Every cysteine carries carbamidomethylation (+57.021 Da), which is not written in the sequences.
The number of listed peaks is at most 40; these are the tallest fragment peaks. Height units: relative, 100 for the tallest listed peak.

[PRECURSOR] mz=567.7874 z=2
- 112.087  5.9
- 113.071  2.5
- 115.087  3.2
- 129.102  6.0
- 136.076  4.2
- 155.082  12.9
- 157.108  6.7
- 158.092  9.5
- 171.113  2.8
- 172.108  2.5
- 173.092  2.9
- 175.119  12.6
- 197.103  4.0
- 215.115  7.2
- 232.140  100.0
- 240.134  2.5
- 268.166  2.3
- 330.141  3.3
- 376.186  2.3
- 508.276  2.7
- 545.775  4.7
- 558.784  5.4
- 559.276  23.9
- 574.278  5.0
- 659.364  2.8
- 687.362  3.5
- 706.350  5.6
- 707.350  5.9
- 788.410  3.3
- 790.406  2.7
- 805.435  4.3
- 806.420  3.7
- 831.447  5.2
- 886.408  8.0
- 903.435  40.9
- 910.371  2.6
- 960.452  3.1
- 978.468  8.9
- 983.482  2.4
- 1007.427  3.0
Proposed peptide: RGMGATLTDGR
Confidence: 99%
Mods: none
Bond coverage: 7 of 10
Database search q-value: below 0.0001
From protein: Uncharacterized protein (CHLRE_02g144450v5, A8J0T8)
Protein positions: 183-193
Organism: Chlamydomonas reinhardtii
Measured neutral mass: 1133.560 Da
Peak labels:
* 175.119 = y1
* 232.140 = y2
* 790.406 = y8
* 978.468 = y10
* 574.278 = b6
* 687.362 = b7
* 788.410 = b8
* 903.435 = b9
* 960.452 = b10
* 157.108 = y1-H2O
* 158.092 = y1-NH3
* 215.115 = y2-NH3
* 330.141 = y3-NH3
* 197.103 = b2-NH3
* 886.408 = b9-NH3
* 659.364 = a7
* 558.784 = prec-H2O^2
* 559.276 = prec-NH3^2
* 155.082 = int(AT-H2O)
* 173.092 = int(AT)
* 112.087 = Imm-R-NH3

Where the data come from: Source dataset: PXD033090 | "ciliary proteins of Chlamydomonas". This sample is of Chlamydomonas reinhardtii origin. The sample: strain: 21gr (CC-1690, mt+); genotype: wild type; material: cilia. Cleavage enzyme: trypsin. Data were collected with HCD fragmentation on Q Exactive HF.